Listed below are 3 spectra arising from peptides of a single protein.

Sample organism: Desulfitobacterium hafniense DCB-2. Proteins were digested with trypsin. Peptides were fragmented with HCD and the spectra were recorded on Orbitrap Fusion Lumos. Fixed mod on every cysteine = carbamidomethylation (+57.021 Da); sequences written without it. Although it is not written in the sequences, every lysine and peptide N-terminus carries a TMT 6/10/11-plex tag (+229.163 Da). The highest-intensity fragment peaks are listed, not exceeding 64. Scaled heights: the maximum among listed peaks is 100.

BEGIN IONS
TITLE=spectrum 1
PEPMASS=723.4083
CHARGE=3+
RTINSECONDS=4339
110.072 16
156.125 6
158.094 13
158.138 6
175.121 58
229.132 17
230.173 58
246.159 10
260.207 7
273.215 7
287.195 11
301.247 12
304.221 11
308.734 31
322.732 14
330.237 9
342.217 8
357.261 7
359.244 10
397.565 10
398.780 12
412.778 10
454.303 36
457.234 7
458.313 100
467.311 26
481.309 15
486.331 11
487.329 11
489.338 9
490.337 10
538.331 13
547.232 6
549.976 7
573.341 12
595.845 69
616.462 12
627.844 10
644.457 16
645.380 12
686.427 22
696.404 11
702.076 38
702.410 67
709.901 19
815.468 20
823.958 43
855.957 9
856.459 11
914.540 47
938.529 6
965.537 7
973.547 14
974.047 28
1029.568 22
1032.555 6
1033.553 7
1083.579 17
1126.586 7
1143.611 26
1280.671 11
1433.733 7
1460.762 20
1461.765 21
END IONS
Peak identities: y1 +R = 175.121, y2 +A = 246.159, y3 +L = 359.244, y4 +V = 458.313, y5 +D = 573.341, y6 +L = 686.427, y7 +E = 815.468, y8 +V = 914.540, y9 +D = 1029.568, y10 +N = 1143.611, y11 +H = 1280.671, b1 +G = 287.195, b2 +K = 644.457, b2^2+ = 322.732, b7^2+ = 627.844, b11^2+ = 855.957, y1-NH3 = 158.094, y2-NH3 = 229.132, y3-NH3 = 342.217, y10-NH3 = 1126.586, y13-CH4SO = 1460.762, a2 = 616.462, precursor-CH4SO^3+ = 702.076, int(DVEL) = 457.234, Imm-H = 110.072, cleaved tag = 230.173, precursor-CH4SO^3+ isotope = 702.410, b11^2+ isotope = 856.459, y13-CH4SO isotope = 1461.765
Match: GKPM[Oxidation]HNDVELDVLAR - 99%

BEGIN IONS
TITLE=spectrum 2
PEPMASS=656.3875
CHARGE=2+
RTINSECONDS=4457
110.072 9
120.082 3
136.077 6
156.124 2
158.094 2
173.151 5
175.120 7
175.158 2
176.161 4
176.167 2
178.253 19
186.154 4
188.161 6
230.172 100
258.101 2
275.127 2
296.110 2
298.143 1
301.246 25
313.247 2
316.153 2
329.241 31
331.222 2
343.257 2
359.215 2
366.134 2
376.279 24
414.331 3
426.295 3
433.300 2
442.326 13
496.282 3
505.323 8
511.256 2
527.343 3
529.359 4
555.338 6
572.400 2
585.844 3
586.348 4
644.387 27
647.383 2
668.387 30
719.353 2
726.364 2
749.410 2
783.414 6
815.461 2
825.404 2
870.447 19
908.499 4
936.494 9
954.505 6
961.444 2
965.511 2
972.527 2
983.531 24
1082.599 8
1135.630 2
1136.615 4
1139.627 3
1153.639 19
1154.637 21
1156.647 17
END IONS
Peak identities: y1 +K = 376.279, y2 +E = 505.323, y3 +Y = 668.387, y4 +D = 783.414, y5 +S = 870.447, y6 +I = 983.531, b1 +V = 329.241, b2 +I = 442.326, b3 +S = 529.359, b4 +D = 644.387, b6 +YE = 936.494, a1 = 301.246, a2 = 414.331, a6 = 908.499, precursor-H2O^2+ = 647.383, int(ISD-H2O) = 298.143, int(ISD) = 316.153, int(SDY) = 366.134, Imm-Y = 136.077, cleaved tag = 230.172
Match: VISDYEK - 99%

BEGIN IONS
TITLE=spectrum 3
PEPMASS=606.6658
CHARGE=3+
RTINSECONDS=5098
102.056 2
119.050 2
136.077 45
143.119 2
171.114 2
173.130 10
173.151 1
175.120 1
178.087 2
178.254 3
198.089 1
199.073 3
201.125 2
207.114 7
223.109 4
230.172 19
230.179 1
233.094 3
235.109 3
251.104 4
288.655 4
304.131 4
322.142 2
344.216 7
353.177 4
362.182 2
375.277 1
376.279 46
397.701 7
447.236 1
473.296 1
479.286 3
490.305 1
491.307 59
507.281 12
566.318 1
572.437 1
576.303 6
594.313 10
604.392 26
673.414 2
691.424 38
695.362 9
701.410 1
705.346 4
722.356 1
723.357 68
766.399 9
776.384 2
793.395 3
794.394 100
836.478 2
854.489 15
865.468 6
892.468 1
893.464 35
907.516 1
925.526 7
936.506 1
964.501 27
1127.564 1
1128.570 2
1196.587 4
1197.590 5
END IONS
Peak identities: y1 +K = 376.279, y2 +D = 491.307, y3 +I = 604.392, y4 +S = 691.424, y5 +Y = 854.489, y6 +A = 925.526, b1 +N = 344.216, b2 +Y = 507.281, b3 +S = 594.313, b4 +E = 723.357, b5 +A = 794.394, b6 +V = 893.464, b7 +A = 964.501, b8 +Y = 1127.564, y2-H2O = 473.296, y4-H2O = 673.414, y5-H2O = 836.478, y6-H2O = 907.516, b3-H2O = 576.303, b4-H2O = 705.346, b5-H2O = 776.384, b9-H2O = 1196.587, a2 = 479.286, a3 = 566.318, a4 = 695.362, a5 = 766.399, a6 = 865.468, a7 = 936.506, int(AV-CO) = 143.119, int(AV) = 171.114, int(SI-CO) = 173.130, int(SI) = 201.125, int(AY-CO) = 207.114, int(YS-CO) = 223.109, int(YS-H2O) = 233.094, int(AY) = 235.109, int(YS) = 251.104, int(AYS-H2O) = 304.131, int(AYS) = 322.142, Imm-E = 102.056, Imm-Y = 136.077, cleaved tag = 230.172, b8 isotope = 1128.570, b9-H2O isotope = 1197.590
Match: NYSEAVAYSIDK - 99%

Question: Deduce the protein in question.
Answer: ATP-dependent zinc metalloprotease FtsH (ftsH, B8FZD0).

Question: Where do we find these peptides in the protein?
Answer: GKPMHNDVELDVLAR (342-356), VISDYEK (407-413), NYSEAVAYSIDK (539-550).

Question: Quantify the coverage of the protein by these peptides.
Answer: Of 657 residues, they cover 34 (5%).